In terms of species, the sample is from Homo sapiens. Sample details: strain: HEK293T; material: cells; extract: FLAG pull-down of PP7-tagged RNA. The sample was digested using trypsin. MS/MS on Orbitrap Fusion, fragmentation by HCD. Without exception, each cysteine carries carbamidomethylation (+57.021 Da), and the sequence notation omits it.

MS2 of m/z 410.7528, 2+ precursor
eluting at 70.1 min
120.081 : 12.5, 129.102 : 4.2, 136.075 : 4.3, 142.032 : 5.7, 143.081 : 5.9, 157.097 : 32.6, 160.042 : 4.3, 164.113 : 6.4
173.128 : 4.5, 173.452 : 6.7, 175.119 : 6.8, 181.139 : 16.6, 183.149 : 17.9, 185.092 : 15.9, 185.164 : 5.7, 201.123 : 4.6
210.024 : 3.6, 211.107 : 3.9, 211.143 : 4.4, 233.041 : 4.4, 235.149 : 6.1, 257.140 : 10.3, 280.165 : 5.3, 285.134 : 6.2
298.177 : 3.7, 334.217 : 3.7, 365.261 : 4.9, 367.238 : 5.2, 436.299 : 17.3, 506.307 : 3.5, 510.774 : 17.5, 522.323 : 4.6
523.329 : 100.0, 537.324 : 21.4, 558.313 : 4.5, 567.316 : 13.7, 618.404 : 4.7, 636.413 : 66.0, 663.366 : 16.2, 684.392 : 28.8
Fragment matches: a2+ 157.097; y1-NH3+ 164.113; internal LS-CO 173.128; y1+ 181.139; internal PL-CO 183.149; b2+ 185.092; internal LS 201.123; internal PL 211.143; y2-NH3+ 235.149; b3-H2O+ 280.165; b3+ 298.177; y3+ 365.261; y7++ 367.238; y4+ 436.299; y5-NH3+ 506.307; y5+ 523.329; y6-H2O+ 618.404; y6+ 636.413
Match: SPLSALAR(+6)
Chance of being right: 99%
Mods: a heavy SILAC label on R8; Chemical formula: C29[13C]6H63N11O11; Theoretical neutral mass: 819.4910 Da; Precursor mass error: +0.1 ppm; Bonds covered: 6 of 7; Protein's organism: Homo sapiens; Precursor neutral mass: 819.491 Da